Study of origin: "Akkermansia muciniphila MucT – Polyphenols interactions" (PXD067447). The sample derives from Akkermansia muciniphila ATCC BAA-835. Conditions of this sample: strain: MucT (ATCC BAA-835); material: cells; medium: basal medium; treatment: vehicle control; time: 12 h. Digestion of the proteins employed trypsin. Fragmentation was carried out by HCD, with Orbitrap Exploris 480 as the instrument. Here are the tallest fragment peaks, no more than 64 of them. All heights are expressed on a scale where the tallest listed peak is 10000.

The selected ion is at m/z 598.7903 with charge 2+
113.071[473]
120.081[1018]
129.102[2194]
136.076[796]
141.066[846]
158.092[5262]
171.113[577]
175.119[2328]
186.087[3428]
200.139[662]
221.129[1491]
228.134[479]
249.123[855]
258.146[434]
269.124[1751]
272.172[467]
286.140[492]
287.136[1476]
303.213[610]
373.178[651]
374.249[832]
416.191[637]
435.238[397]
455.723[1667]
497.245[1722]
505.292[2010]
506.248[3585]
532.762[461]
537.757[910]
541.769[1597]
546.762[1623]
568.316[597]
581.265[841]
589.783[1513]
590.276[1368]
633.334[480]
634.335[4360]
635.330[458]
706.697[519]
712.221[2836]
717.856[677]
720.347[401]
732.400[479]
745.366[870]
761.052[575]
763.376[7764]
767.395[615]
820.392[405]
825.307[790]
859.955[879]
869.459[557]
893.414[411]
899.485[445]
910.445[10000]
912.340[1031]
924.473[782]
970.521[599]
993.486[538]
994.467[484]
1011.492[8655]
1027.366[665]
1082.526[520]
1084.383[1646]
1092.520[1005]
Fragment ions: 175.119 -> y1 +R, 303.213 -> y2 +K, 374.249 -> y3 +A, 505.292 -> y4 +M, 634.335 -> y5 +E, 763.376 -> y6 +E, 910.445 -> y7 +F, 455.723 -> y7^2, 1011.492 -> y8 +T, 506.248 -> y8^2, 1082.526 -> y9 +A, 541.769 -> y9^2, 186.087 -> b2 +NA, 287.136 -> b3 +T, 745.366 -> y6-H2O, 893.414 -> y7-NH3, 993.486 -> y8-H2O, 994.467 -> y8-NH3, 497.245 -> y8-H2O^2, 532.762 -> y9-H2O^2, 269.124 -> b3-H2O, 416.191 -> b4-H2O, 158.092 -> a2, 589.783 -> parent-H2O^2, 590.276 -> parent-NH3^2, 200.139 -> int(AK), 221.129 -> int(TF-CO), 249.123 -> int(TF), 120.081 -> immonium F
Match: NATFEEMAKR, probability 0.99
Chemical formula: C50H81N15O17S
Explained intensity: 71%
Protein match: PpiC-type peptidyl-prolyl cis-trans isomerase (Amuc_0289, B2UMS5)
Residues: 275-284
Taxon: Akkermansia muciniphila
Measured neutral mass: 1195.566 Da
Order not shown by the fragments: none